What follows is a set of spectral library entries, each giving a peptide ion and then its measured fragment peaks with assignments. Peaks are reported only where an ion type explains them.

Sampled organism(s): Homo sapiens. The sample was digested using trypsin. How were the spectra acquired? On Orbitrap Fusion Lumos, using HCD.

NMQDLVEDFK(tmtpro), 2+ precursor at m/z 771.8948
842.463 -- 100 = y4+
598.390 -- 77 = y2+
451.323 -- 68 = y1+
713.419 -- 60 = y3+
941.531 -- 56 = y5+
489.178 -- 46 = b4+
218.096 -- 41 = a2+
244.093 -- 37 = QD internal
246.091 -- 33 = b2+
357.177 -- 26 = QDL internal
375.134 -- 22 = MQD internal
472.150 -- 21 = b4-NH3+
824.458 -- 20 = y4-H2O+
1169.643 -- 19 = y7+
374.151 -- 18 = b3+
305.218 -- 16 = tag ion
357.126 -- 14 = b3-NH3+
585.232 -- 12 = b5-NH3+
229.065 -- 11 = b2-NH3+
602.261 -- 11 = b5+
120.080 -- 11 = immonium F
260.105 -- 9 = MQ internal
456.248 -- 7 = QDLV internal
Estimated probability: 99%

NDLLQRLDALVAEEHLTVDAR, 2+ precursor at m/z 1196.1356
246.156 -- 100 = y2+
968.510 -- 29 = b8+
343.162 -- 28 = b3+
1424.765 -- 25 = y13+ isotope
1423.772 -- 18 = y13+
1580.845 -- 17 = b14+
811.443 -- 16 = y7+
175.119 -- 15 = y1+
110.071 -- 15 = immonium H
1187.635 -- 14 = precursor-NH3++
230.078 -- 14 = b2+
1352.742 -- 13 = y12+
1239.645 -- 10 = y11+
1152.627 -- 9 = b10+
1140.554 -- 9 = y10+
740.419 -- 9 = b6+
940.499 -- 9 = y8+
361.183 -- 8 = y3+
229.130 -- 7 = y2-NH3+
344.159 -- 6 = y3-NH3+
Estimated probability: 99%

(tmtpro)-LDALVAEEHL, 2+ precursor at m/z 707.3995
717.448 -- 100 = b4+
110.071 -- 75 = immonium H
816.517 -- 58 = b5+
269.161 -- 57 = y2+
604.365 -- 48 = b3+
1016.597 -- 35 = b7+
1145.639 -- 34 = b8+
887.552 -- 31 = b6+
533.327 -- 25 = b2+
267.109 -- 14 = EH internal
251.150 -- 14 = y2-H2O+
418.299 -- 11 = b1+
598.285 -- 11 = y5+
249.098 -- 10 = EH-H2O internal
689.452 -- 10 = a4+
398.204 -- 10 = y3+
380.193 -- 9 = y3-H2O+
641.850 -- 8 = b9++
201.087 -- 7 = AE internal
305.214 -- 6 = tag ion
697.349 -- 6 = y6+
300.156 -- 6 = DAL internal
390.304 -- 5 = a1+
788.521 -- 5 = a5+
527.248 -- 5 = y4+
1117.639 -- 4 = a8+
988.596 -- 4 = a7+
467.187 -- 4 = AEEH internal
396.151 -- 4 = EEH internal
881.475 -- 3 = y8+
378.139 -- 3 = EEH-H2O internal
509.239 -- 3 = y4-H2O+
Estimated probability: 99%

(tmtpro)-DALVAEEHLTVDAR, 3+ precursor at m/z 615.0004
246.156 -- 100 = y2+
604.363 -- 59 = b3+
1032.554 -- 43 = b7+
674.385 -- 38 = y6+
110.071 -- 36 = immonium H
561.299 -- 34 = y5+
703.430 -- 34 = b4+
1140.574 -- 23 = y10+
585.317 -- 21 = b8++
491.279 -- 19 = b2+
903.516 -- 17 = b6+
774.472 -- 17 = b5+
1069.535 -- 16 = y9+
175.119 -- 12 = y1+
Estimated probability: 99%